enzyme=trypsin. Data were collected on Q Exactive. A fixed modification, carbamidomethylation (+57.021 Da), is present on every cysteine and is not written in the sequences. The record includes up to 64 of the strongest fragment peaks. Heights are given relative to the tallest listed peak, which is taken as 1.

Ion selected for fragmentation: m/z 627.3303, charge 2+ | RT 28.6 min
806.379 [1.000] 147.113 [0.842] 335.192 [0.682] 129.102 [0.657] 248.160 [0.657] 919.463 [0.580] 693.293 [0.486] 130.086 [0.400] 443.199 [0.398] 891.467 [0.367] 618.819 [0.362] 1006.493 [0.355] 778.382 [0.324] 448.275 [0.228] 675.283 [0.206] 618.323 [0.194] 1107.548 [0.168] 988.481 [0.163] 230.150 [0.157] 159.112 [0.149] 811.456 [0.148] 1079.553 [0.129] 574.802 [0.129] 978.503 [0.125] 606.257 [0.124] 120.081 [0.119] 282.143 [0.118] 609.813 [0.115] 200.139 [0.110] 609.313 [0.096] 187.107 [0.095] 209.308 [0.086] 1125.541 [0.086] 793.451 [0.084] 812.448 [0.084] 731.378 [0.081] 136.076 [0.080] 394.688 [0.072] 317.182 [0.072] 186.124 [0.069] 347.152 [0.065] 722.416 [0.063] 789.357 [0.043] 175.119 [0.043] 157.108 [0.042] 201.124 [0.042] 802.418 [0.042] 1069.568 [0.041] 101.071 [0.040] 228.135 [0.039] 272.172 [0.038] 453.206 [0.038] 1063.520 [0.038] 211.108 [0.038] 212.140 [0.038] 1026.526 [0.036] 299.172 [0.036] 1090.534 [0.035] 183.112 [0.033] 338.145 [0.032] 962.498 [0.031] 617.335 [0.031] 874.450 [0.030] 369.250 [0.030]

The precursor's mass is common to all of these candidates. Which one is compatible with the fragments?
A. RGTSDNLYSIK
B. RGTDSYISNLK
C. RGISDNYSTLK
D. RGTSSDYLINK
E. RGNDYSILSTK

E
b and y ion matches: 2 for A, 2 for B, 4 for C, 2 for D and 13 for E.

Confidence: 99%
Annotation: 147.113 -> y1, 248.160 -> y2, 335.192 -> y3, 448.275 -> y4, 811.456 -> y7, 443.199 -> b4, 606.257 -> b5, 693.293 -> b6, 347.152 -> b6 2+, 806.379 -> b7, 919.463 -> b8, 1006.493 -> b9, 1107.548 -> b10, 129.102 -> y1-H2O, 130.086 -> y1-NH3, 230.150 -> y2-H2O, 317.182 -> y3-H2O, 793.451 -> y7-H2O, 675.283 -> b6-H2O, 338.145 -> b6-H2O 2+, 789.357 -> b7-NH3, 394.688 -> b7-H2O 2+, 988.481 -> b9-H2O, 778.382 -> a7, 891.467 -> a8, 978.503 -> a9, 1079.553 -> a10, 618.323 -> prec-H2O 2+, 618.819 -> prec-NH3 2+, 183.112 -> int(SI-H2O), 201.124 -> int(SI), 136.076 -> imm. Y